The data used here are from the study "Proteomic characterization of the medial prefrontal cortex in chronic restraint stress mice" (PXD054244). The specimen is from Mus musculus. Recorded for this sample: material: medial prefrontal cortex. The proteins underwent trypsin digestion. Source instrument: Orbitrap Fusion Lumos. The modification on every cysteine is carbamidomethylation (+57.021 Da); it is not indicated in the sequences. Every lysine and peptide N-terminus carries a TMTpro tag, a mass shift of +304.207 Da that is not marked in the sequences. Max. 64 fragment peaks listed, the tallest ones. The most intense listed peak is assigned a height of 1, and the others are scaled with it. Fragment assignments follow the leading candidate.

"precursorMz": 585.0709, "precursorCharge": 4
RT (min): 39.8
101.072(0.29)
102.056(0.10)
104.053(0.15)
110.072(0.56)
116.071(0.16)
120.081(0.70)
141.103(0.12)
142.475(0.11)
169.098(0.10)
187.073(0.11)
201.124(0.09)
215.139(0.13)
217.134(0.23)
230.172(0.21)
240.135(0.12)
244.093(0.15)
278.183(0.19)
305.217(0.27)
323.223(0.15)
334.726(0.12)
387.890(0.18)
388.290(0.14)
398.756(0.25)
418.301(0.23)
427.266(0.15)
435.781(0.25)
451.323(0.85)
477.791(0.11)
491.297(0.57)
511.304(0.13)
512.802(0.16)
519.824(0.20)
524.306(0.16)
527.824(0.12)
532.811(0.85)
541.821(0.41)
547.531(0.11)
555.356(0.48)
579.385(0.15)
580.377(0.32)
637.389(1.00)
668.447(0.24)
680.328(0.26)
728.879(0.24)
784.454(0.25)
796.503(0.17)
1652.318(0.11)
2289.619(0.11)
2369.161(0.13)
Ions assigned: 451.323 = y1 +K, 637.389 = y3 +GE, 784.454 = y4 +F, 418.301 = b1 +L, 555.356 = b2 +H, 278.183 = b2 2+, 668.447 = b3 +L, 334.726 = b3 2+, 796.503 = b4 +Q, 398.756 = b4 2+, 427.266 = b5 2+ +G, 491.297 = b6 2+ +Q, 541.821 = b7 2+ +T, 728.879 = b10 2+ +MQD, 532.811 = b7-H2O 2+, 187.073 = internal GE, 244.093 = internal QD, 101.072 = imm. Q, 102.056 = imm. E, 104.053 = imm. M, 110.072 = imm. H, 120.081 = imm. F, 305.217 = cleaved tag
Assignment: LHLQGQTMQDPFGEK
How sure: 0.99
PTMs: only the fixed ones
Formula: C91[13C]14H167N23[15N]4O30S
Calculated monoisotopic mass: 2336.2444 Da
Precursor mass error: +4.3 ppm
Share of listed intensity explained: 67%
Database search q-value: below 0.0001
Protein match: Ubiquitin-conjugating enzyme E2 Z (Ube2z, Q3UE37)
Position in protein: 292-306
Protein's organism: Mus musculus
Observed mass: 2336.254 Da
Residues the ladder does not order: M8-D10, G13-E14